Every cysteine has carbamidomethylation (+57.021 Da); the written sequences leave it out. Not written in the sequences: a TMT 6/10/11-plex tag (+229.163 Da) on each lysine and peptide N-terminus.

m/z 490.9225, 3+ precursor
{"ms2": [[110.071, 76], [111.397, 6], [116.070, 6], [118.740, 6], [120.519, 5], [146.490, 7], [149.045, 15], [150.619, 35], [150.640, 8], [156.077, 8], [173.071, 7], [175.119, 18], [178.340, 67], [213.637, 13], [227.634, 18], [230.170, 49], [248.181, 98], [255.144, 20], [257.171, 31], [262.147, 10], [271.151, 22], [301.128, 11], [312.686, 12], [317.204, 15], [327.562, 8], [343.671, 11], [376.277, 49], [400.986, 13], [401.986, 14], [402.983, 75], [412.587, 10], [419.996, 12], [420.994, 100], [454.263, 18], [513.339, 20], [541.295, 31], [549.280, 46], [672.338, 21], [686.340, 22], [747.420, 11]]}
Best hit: SHSMIHYNPR
Chance of being right: 0.99
Mods: only the fixed ones; Calculated monoisotopic mass: 1469.7401 Da; Precursor mass error: +3.8 ppm; Explained intensity: 37%; Bonds covered: 7 of 9; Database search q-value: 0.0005; Source protein: Olfactomedin-like protein 1 (OLFML1, Q6UWY5); Taxon: Homo sapiens; Observed mass: 1469.746 Da
Annotation: y(1) 175.12, y(4) 549.28, y(5) 686.34, y(5)++ 343.67, b(1) 317.20, b(2) 454.26, b(2)++ 227.63, b(3) 541.30, b(3)++ 271.15, b(4) 672.34, y(2)-NH3 255.14, b(3)-H2O++ 262.15, Imm-H 110.07, cleaved tag 230.17

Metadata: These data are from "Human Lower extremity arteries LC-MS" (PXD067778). Organism: Homo sapiens. Experimental condition: material: lower extremity artery. Protein cleavage by trypsin. The spectra come from TripleTOF 5600, and fragmentation was by HCD.